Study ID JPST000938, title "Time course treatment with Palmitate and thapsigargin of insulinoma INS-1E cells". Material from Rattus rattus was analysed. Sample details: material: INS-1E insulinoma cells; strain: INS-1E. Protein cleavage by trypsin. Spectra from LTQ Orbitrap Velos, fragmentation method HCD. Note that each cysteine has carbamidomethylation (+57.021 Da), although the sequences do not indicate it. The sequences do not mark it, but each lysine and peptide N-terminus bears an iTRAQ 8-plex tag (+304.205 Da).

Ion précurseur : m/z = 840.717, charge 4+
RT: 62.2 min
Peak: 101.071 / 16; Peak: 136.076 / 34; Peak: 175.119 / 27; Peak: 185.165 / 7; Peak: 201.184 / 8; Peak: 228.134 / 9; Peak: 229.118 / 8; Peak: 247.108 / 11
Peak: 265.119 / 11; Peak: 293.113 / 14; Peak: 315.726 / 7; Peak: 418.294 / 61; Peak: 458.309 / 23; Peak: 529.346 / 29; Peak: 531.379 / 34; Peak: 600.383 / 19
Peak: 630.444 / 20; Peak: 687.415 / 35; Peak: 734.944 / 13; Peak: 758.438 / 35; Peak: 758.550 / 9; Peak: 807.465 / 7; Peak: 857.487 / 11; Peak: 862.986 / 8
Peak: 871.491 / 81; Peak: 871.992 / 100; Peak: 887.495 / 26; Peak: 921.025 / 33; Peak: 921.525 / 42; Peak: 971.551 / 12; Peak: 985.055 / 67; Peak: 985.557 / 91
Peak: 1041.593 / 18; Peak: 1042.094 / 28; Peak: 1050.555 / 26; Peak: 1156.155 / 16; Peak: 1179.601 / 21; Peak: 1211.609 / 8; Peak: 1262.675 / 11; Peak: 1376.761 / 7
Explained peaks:
101.071 Q immonium
136.076 Y immonium
175.119 y1
228.134 VQ internal
229.118 EV internal
265.119 EY-28 internal
293.113 EY internal
418.294 b1
458.309 y4
529.346 y5
531.379 b2
600.383 y6
630.444 b3
687.415 y7
734.944 b10^2
862.986 b13-17^2
871.491 b13^2
871.992 b13^2 iso1
887.495 y9
921.025 b14^2
921.525 b14^2 iso1
985.055 b15^2
985.557 b15^2 iso1
1041.593 b16^2
1042.094 b16^2 iso1
1050.555 y10
1179.601 y11
Matches:
1) LIVQPNTRLEGSEVQLVEYEASAAGLIR - 0.99
Elemental formula: C141[13C]7H247N40[15N]O47; Precursor neutral mass: 3358.839 Da; Residues the ladder does not order: Q4-E10, G11-E13, E20-A21, G25-I27